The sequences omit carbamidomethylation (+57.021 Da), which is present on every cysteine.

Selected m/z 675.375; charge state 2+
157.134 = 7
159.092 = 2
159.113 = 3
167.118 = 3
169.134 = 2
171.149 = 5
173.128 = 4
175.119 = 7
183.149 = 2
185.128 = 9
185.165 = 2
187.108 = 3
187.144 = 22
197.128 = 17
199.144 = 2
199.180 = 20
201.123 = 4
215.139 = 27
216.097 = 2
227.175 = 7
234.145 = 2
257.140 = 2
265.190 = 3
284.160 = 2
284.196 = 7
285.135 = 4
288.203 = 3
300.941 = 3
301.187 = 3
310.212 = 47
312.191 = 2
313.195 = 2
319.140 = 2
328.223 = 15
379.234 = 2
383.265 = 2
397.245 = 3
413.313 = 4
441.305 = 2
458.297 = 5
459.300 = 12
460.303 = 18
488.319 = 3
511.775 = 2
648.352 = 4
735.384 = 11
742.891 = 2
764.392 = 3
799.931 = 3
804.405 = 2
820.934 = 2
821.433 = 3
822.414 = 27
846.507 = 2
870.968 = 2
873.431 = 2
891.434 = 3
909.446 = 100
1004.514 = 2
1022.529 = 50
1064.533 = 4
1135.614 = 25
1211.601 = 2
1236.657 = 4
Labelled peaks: 173.128 = internal IS-CO, 175.119 = y1, 187.144 = a2, 197.128 = b2-H2O, 199.180 = internal II-CO, 201.123 = internal IS, 215.139 = b2, 227.175 = internal II, 288.203 = y2, 310.212 = b3-H2O, 328.223 = b3, 413.313 = a4, 441.305 = b4, 488.319 = y4, 648.352 = y5, 735.384 = y6, 804.405 = y7-H2O, 822.414 = y7, 891.434 = y8-H2O, 909.446 = y8, 1004.514 = y9-H2O, 1022.529 = y9, 1135.614 = y10, 1236.657 = y11
Leading candidate: ITIISSSCSLIR
Confidence: 0.99
Lower-ranked matches: n/a
Modifications: only the fixed ones
Calculated mass: 1348.7384 Da
Explained intensity: 74%
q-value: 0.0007
Precursor neutral mass: 1348.735 Da
Residues the ladder does not order: S9-L10

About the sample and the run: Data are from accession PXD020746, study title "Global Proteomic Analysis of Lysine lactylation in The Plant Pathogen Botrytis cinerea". Experimental condition: organism: Botrytis cinerea; strain: B05.10; material: mycelium; genotype: wild type; medium: YEPD; extract: anti-lactyllysine enriched tryptic peptides. For digestion, trypsin was used. Instrument: Q Exactive HF (fragmentation by HCD).